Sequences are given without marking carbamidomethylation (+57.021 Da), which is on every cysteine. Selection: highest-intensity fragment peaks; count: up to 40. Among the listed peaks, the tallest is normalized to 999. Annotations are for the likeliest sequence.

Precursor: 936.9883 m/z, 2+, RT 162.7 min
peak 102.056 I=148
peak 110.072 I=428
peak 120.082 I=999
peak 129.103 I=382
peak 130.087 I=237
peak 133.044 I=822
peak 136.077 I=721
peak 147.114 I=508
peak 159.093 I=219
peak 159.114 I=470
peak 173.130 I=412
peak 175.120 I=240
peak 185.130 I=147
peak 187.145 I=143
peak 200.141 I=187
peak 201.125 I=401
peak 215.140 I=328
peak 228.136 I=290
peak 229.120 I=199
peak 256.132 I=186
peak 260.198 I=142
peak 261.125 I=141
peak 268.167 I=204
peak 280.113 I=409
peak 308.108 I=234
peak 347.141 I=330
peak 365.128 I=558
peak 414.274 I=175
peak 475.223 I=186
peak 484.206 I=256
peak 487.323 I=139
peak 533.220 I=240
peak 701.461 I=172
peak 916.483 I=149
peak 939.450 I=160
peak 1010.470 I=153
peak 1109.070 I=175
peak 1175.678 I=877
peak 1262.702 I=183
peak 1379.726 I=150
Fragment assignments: 120.08 = imm(F) | 129.10 = y1-H2O | 130.09 = y1-NH3 | 133.04 = imm(C(cam)) | 136.08 = imm(Y) | 147.11 = y1 | 159.11 = a2 | 260.20 = y2 | 347.14 = b3 | 365.13 = int(CFG) | 475.22 = int(PYVD) | 487.32 = y4 | 533.22 = b5-H2O | 701.46 = y6 | 1175.68 = y10
Rank 1: SVCFGFPYVDTLNILK (90%)
Mass error: +6.9 ppm
Matched intensity: 54%

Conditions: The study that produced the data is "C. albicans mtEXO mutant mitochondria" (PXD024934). The biological material was derived from Candida albicans. Sample details: material: isolated mitochondria; extract: FASP trypsin digest. The digestion used trypsin. Spectra were recorded on LTQ Orbitrap Elite using HCD fragmentation.